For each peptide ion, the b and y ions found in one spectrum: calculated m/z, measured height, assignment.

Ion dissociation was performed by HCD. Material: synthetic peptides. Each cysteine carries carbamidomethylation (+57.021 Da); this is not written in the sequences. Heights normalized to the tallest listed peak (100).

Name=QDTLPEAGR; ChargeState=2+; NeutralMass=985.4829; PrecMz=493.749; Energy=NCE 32
m/e,RA [%],Ion
529.2729,100,y5
743.4046,19,y7
265.1401,16,y5²⁺
303.1775,12,y3
244.0928,9,b2
642.3569,8,y6
175.1190,7,y1
345.1405,7,b3
858.4316,6,y8
432.2201,5,y4
232.1404,2,y2

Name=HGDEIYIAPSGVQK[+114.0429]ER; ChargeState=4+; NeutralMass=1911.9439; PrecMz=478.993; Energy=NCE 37
m/e,RA [%],Ion
552.2413,100,b5
917.4799,97,y7
439.1572,96,b4
715.3046,70,b6
507.7700,62,y8²⁺
830.4479,55,y6
674.3580,54,y4
546.2994,40,y3
175.1190,33,y1
310.1146,26,b3
1014.5327,24,y8
195.0876,20,b2
773.4265,16,y5
304.1616,15,y2
543.2885,11,y9²⁺
828.3887,8,b7
1085.5698,7,y9
358.1559,3,b6²⁺
387.2169,3,y5²⁺
459.2436,3,y7²⁺

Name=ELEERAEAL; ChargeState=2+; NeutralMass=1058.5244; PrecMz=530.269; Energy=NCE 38
m/e,RA [%],Ion
817.4050,100,y7
132.1019,69,y1
688.3624,37,y6
203.1390,25,y2
857.4000,22,b7
559.3198,16,y5
243.1339,10,b2
928.4371,9,b8
930.4891,9,y8
728.3574,7,b6
657.3203,6,b5

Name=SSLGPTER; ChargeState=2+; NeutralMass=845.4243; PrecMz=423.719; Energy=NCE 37
m/e,RA [%],Ion
559.2834,100,y5
175.1190,54,y1
502.2620,36,y4
672.3675,27,y6
251.6346,18,y4²⁺
175.0713,13,b2
405.2092,13,y3
304.1616,4,y2
345.1768,3,b4
759.3995,3,y7
442.2296,2,b5

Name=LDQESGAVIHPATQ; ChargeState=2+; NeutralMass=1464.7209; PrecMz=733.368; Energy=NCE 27
m/e,RA [%],Ion
980.5160,100,y10
893.4839,66,y9
416.2140,65,y4
357.1768,53,b3
1109.5586,47,y11
553.2729,46,y5
765.4254,44,y7
666.3569,39,y6
486.2195,29,b4
229.1183,28,b2
836.4625,22,y8
248.1241,19,y2
147.0764,18,y1
619.3122,18,y12²⁺
701.3101,12,b7
1050.5215,12,b10
573.2515,11,b5
800.3785,11,b8
1352.6440,8,y13
676.8257,5,y13²⁺
913.4625,5,b9
1218.6113,5,b12
1237.6172,5,y12
630.2729,3,b6
660.3331,3,b13²⁺
1319.6591,3,b13
319.1612,1,y3
490.7616,1,y10²⁺

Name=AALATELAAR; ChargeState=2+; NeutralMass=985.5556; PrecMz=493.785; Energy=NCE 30
m/e,RA [%],Ion
660.3675,100,y6
731.4046,95,y7
256.1656,48,b3
559.3198,32,y5
430.2773,27,y4
844.4887,27,y8
143.0815,21,b2
175.1190,14,y1
317.1932,14,y3
327.2027,9,b4
422.7480,9,y8²⁺
246.1561,6,y2
330.6874,6,y6²⁺
557.2930,3,b6
428.2504,2,b5
915.5258,2,y9
366.2060,1,y7²⁺

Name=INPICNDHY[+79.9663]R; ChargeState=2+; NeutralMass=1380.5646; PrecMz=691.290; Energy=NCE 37
m/e,RA [%],Ion
555.2075,100,y3
944.3080,100,y6
577.7261,73,y8²⁺
228.1343,53,b2
1154.4448,53,y8
472.6577,44,y6²⁺
784.2774,41,y5
1057.3921,32,y7
529.1997,25,y7²⁺
670.2345,24,y4
418.1486,20,y2
325.1870,16,b3
175.1190,15,y1
634.7476,7,y9²⁺
392.6423,3,y5²⁺

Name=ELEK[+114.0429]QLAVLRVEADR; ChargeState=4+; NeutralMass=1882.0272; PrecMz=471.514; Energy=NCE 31
m/e,RA [%],Ion
514.7960,100,y9²⁺
479.2774,46,y8²⁺
571.3380,45,y10²⁺
429.7432,15,y7²⁺
175.1190,12,y1
635.3673,10,y11²⁺
589.2940,3,y5
361.1830,2,y3
373.2012,2,y6²⁺
855.4570,2,b6
243.1339,1,b2
504.6266,1,y12³⁺
742.3730,1,b5

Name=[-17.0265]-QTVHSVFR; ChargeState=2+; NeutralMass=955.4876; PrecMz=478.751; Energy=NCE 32
m/e,RA [%],Ion
508.2878,100,y4
323.1770,78,y5²⁺
645.3467,31,y5
449.2143,23,b4
175.1190,17,y1
322.1874,13,y2
536.2463,10,b5
421.2558,9,y3
372.7112,8,y6²⁺
635.3148,5,b6
213.0870,2,b2
744.4152,2,y6
782.3832,2,b7
423.2350,1,y7²⁺

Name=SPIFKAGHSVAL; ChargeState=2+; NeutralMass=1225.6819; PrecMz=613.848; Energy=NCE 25
m/e,RA [%],Ion
548.3009,100,b11²⁺
512.7823,71,b10²⁺
929.5203,37,y9
298.1761,18,b3
463.2481,18,b9²⁺
782.4519,18,y8
570.3322,16,y11²⁺
521.8058,13,y10²⁺
1042.6044,13,y10
654.3569,12,y7
185.0921,11,b2
203.1390,10,y2
445.2445,10,b4
838.4570,8,b8
925.4890,8,b9
1024.5575,7,b10
573.3395,5,b5
132.1019,4,y1
419.7321,4,b8²⁺
583.3198,4,y6
644.3766,4,b6
302.2074,3,y3
526.2984,3,y5
389.2395,2,y4
465.2638,2,y9²⁺
701.3981,2,b7

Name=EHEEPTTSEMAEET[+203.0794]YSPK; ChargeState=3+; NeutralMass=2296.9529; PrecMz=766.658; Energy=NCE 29
m/e,RA [%],Ion
525.1940,100,b4
267.1088,70,b2
396.1514,58,b3
244.1656,43,y2
1040.4167,26,b9
331.1976,24,y3
1056.4731,16,y7
494.2609,9,y4
824.3421,7,b7
1171.4572,7,b10
147.1128,6,y1
520.7120,6,b9²⁺
927.4305,6,y6
1127.5103,6,y8
723.2944,5,b6

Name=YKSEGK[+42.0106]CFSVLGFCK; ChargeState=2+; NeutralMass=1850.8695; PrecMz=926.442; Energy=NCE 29
m/e,RA [%],Ion
511.2333,100,y4
307.1435,94,y2
292.1656,75,b2
624.3174,74,y5
1560.7185,66,y13
1344.6439,47,y11
1117.5168,46,y9
810.4178,36,y7
454.2119,32,y3
735.3672,32,b6
844.9104,31,y14²⁺
957.4863,29,y8
379.1976,24,b3
723.3858,21,y6
1341.6508,21,b11
1042.4662,20,b8
1228.5667,20,b10
147.1128,9,y1
565.2617,9,b5
1473.6865,9,y12
508.2402,8,b4
1287.6224,7,y10
1545.7406,7,b13